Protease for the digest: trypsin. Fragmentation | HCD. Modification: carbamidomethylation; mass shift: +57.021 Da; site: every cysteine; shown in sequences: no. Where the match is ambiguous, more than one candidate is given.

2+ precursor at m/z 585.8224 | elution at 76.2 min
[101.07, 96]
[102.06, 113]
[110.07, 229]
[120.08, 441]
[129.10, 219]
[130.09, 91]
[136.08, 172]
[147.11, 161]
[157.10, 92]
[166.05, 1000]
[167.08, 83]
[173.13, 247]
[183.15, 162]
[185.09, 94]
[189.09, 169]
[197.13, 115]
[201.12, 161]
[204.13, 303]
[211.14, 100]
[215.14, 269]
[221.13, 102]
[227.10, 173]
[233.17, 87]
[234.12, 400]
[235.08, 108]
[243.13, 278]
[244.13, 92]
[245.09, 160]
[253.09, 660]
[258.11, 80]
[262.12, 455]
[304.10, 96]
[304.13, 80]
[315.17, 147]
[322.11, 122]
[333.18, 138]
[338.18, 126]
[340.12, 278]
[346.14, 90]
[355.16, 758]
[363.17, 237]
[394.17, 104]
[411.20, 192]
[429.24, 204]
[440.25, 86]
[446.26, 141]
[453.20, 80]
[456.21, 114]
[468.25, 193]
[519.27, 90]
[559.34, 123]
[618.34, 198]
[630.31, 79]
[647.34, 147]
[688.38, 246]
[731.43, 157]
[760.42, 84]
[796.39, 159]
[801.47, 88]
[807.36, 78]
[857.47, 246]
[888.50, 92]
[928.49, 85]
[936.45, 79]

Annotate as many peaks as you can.
- y1, 147.11
- y2, 204.13
- y5, 519.27
- y6, 647.34
- y7, 760.42
- y8, 857.47
- y8++, 429.24
- y9, 928.49
- b2, 243.13
- y1-H2O, 129.10
- y1-NH3, 130.09
- y6-NH3, 630.31
- y6-H2O++, 315.17
- a1, 102.06
- a2, 215.14
- Q immonium, 101.07

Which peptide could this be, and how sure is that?
ELAPIQLSDGK
Conf.: very strong, 99%
Close rivals: -